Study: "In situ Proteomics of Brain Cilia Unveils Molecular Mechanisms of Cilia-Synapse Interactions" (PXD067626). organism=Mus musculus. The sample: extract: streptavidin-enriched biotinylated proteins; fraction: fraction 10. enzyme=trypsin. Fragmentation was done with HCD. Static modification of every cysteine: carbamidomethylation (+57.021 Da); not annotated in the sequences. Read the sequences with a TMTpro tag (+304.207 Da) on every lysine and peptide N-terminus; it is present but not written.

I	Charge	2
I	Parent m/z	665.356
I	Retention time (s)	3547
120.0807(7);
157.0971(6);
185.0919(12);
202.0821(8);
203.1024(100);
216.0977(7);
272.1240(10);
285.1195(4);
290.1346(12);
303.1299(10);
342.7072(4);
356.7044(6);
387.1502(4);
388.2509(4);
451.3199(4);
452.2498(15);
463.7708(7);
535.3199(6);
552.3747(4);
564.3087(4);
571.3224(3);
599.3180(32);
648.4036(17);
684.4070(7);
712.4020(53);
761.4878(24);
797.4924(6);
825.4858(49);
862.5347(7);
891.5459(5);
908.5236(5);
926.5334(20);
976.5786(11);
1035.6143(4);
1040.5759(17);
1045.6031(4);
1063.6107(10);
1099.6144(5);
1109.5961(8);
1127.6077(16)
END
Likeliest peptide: M(ox)FLITNSPS 0.99
Mods: oxidation on M1
Intensity explained: 90%
Bonds covered: 7 of 8
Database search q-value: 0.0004
Stretches of unproven order: P8-S9
Labelled peaks: {"120.08": "F immonium", "185.09": "y2-H2O+", "202.08": "int. NS", "203.10": "y2+", "216.10": "int. TN", "272.12": "y3-H2O+", "285.12": "int. TNS-H2O", "290.13": "y3+", "303.13": "int. TNS", "387.15": "y4-NH3+", "452.25": "b1+", "535.32": "b2-CH4SO+", "571.32": "a2+", "599.32": "b2+", "648.40": "b3-CH4SO+", "684.41": "a3+", "712.40": "b3+", "761.49": "b4-CH4SO+", "797.49": "a4+", "825.49": "b4+", "862.53": "b5-CH4SO+", "908.52": "b5-H2O+", "926.53": "b5+", "976.58": "b6-CH4SO+", "1040.58": "b6+", "1063.61": "b7-CH4SO+", "1099.61": "a7+", "1109.60": "b7-H2O+", "1127.61": "b7+"}